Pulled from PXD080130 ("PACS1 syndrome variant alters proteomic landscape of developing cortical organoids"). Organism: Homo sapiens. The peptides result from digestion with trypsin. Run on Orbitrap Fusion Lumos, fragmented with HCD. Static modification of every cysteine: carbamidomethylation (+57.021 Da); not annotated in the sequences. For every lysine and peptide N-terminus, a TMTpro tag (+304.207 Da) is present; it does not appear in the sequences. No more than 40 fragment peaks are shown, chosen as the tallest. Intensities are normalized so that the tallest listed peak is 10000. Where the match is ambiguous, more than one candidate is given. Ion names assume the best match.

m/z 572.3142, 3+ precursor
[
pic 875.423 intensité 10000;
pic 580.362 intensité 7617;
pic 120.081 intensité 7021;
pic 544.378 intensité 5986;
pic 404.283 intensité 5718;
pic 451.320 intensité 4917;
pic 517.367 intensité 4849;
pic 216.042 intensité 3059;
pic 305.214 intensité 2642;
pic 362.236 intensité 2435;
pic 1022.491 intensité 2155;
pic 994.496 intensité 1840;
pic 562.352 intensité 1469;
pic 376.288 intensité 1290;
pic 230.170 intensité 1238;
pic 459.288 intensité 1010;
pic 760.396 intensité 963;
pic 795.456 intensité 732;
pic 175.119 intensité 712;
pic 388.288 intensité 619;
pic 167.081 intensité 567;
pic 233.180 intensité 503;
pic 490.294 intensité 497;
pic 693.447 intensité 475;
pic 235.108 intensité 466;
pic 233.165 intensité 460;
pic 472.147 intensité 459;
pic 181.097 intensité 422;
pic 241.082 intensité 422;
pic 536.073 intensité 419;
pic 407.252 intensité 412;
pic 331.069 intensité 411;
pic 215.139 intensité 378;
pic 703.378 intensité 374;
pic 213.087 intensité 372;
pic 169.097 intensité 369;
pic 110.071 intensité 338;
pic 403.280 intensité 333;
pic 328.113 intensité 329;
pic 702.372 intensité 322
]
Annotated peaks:
120.081: Imm-F
216.042: Imm-Y(ph)
305.214: intact tag
376.288: a1
404.283: b1
451.320: y1
472.147: internal-IY(+79.97)D
517.367: b2
562.352: y2-H2O
580.362: y2
693.447: y3
760.396: b3
875.423: b4
994.496: a5
1022.491: b5
Peptide: VIY(+79.97)DFIEK
P(correct): 0.99
Modifications: phosphorylation on Y3
Error: -1.9 ppm
Intensity explained: 73%
Cleavages seen: 7 of 7
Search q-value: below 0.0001
Source protein: Actin nucleation-promoting factor WASL (WASL, O00401)
Residues: 254-261
Species: Homo sapiens
Precursor neutral mass: 1713.921 Da
Order taken from the database: none